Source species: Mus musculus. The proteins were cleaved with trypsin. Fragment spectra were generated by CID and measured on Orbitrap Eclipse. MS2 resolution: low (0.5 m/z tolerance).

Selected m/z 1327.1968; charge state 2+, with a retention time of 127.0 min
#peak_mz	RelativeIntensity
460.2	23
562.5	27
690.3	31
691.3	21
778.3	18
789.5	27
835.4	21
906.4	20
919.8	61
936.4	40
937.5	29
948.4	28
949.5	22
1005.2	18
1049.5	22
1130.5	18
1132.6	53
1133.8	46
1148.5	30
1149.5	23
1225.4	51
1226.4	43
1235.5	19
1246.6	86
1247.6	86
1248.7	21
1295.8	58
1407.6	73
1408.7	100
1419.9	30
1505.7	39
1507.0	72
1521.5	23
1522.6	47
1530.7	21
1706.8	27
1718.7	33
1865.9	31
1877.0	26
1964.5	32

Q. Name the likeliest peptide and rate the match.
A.
1. (+229.16)-DDNGFGLTVSGDNPVFVQSVK(+229.16)	very high, 99%

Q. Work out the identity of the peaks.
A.
460.2: b2
562.5: y3
690.3: y4
778.3: b5
789.5: y5
835.4: b6
936.4: y6
937.5: y6 iso1
948.4: b7
949.5: b7 iso1
1049.5: b8
1130.5: b9-H2O
1132.6: y8
1148.5: b9
1149.5: b9 iso1
1235.5: b10
1246.6: y9
1407.6: b12
1505.7: y12
1521.5: b13

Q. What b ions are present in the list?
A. b2, b5, b6, b7, b8, b9, b10, b12 and b13.

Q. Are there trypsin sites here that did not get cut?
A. There are none.

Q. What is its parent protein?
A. Rho guanine nucleotide exchange factor 12 (Arhgef12, Q8R4H2), residues 78 to 98.

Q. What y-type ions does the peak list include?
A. y3, y4, y5, y6, y8, y9 and y12.